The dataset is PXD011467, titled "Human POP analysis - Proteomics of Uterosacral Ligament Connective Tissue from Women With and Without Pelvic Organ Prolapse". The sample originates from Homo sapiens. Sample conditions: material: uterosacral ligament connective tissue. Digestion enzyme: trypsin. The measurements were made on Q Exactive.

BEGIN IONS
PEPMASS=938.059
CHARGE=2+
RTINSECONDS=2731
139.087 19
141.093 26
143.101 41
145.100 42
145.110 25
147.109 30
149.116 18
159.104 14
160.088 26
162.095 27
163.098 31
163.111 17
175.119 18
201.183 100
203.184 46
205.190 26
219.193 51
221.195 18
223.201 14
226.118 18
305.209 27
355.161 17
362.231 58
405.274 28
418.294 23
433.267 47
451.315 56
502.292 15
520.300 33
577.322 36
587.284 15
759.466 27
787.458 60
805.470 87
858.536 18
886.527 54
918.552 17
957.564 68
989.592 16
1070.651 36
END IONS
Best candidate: [iTRAQ8plex]-GASGPLVALPGAEK[iTRAQ8plex]
How sure: firm, 99%
PTMs: an iTRAQ 8-plex tag on the N-terminus and an iTRAQ 8-plex tag on K14; Calculated monoisotopic mass: 1874.1087 Da; Matched intensity: 53%; Bond coverage: 9 of 13; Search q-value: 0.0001; Source protein: Synaptopodin-2 (SYNPO2, Q9UMS6); Protein positions: 210-223; Species: Homo sapiens; Measured neutral mass: 1874.103 Da
Assignments: 451.32 y1, 805.47 y5, 918.55 y6, 989.59 y7, 362.23 b1, 433.27 b2, 520.30 b3, 577.32 b4, 787.46 b6, 886.53 b7, 957.56 b8, 1070.65 b9, 502.29 b3-H2O, 405.27 a2, 759.47 a6, 858.54 a7, 226.12 internal PGA, 355.16 internal PGAE, 305.21 cleaved tag